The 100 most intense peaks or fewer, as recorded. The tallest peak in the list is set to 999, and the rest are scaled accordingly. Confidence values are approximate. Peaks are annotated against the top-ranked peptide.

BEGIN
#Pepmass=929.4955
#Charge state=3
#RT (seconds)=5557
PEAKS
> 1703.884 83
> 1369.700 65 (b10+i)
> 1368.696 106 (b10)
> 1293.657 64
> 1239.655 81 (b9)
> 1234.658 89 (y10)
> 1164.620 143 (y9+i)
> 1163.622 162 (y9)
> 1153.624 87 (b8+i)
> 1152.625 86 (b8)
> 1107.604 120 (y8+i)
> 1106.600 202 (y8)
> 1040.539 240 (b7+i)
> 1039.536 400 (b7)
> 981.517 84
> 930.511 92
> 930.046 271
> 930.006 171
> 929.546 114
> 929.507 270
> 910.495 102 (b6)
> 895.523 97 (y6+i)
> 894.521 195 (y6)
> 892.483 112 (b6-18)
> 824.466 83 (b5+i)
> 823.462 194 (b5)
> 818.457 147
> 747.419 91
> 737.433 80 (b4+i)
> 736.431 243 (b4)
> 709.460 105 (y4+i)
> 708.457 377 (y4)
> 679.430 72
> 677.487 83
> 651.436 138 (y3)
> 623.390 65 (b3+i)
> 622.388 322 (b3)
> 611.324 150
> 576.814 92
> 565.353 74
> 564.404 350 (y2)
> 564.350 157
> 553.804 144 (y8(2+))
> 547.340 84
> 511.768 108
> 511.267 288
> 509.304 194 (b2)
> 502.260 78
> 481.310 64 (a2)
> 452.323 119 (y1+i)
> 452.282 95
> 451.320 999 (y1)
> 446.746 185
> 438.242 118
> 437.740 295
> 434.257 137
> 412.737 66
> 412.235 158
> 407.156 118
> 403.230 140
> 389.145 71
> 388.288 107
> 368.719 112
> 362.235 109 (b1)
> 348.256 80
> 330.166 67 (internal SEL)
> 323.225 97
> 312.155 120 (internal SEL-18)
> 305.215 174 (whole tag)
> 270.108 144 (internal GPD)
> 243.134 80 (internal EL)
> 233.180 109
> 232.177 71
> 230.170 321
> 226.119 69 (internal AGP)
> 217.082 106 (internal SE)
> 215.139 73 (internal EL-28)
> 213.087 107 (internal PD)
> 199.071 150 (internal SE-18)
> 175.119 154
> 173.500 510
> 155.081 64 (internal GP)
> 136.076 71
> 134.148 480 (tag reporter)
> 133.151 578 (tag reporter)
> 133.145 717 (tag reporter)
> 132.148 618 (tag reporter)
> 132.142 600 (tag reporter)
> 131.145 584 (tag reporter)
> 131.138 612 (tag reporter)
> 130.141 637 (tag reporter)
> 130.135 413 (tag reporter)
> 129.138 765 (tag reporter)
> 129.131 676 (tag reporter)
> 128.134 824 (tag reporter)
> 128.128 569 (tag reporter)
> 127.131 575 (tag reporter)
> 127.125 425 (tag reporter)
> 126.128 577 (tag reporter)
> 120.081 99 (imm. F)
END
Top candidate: (+304.21)-GFLNSSELSELAAGPDGEGSLK(+304.21)
Estimated probability: 0.99
Lower-ranked matches: nothing close
Precursor error: +0.6 ppm
Backbone bonds with an ion: 18 of 21
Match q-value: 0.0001
Neutral mass: 2785.465 Da

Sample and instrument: The sample was taken from Rattus norvegicus. Conditions of this sample: material: whole brain. Enzymatic digestion was performed using trypsin. The instrument in this experiment was Orbitrap Fusion; ions were fragmented by HCD.